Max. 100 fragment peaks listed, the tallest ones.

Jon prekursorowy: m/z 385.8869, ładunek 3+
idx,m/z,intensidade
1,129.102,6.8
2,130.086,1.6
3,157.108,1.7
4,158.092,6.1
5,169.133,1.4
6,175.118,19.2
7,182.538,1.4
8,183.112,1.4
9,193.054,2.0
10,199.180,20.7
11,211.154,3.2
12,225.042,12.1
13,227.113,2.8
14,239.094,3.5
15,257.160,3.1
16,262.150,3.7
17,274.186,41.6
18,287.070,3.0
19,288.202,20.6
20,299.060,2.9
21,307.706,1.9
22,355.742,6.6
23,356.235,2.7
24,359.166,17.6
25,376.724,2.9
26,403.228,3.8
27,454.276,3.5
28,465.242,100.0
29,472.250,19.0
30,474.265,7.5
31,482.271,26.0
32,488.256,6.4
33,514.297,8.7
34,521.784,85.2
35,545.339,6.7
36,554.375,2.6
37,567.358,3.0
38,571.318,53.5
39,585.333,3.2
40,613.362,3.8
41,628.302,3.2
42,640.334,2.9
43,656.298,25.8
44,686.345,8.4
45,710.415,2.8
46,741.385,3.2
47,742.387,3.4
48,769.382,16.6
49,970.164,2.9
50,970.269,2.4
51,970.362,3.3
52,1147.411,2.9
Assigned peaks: 175.118 is y1 | 274.186 is y2 | 403.228 is y3 | 474.265 is y4 | 571.318 is y5 | 686.345 is y6 | 465.242 is y8^2+ | 521.784 is y9^2+ | 585.333 is b5 | 157.108 is y1-H2O | 158.092 is y1-NH3 | 257.160 is y2-NH3 | 199.180 is a2 | 359.166 is int(SRD) | 472.250 is int(ISRD)
Sequence: IISRDPAEVR (99%)
Modified residues: none | Molecular formula: C49H86N16O16 | Bond coverage: 8 of 9 | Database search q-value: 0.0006 | Precursor neutral mass: 1154.639 Da | Residues the ladder does not order: S3-R4

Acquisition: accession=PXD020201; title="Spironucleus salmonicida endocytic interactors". The sample was taken from Spironucleus salmonicida. Experimental condition: extract: native anti-HA co-immunoprecipitation eluate. The protease here was trypsin. Data acquired on Orbitrap Fusion Lumos.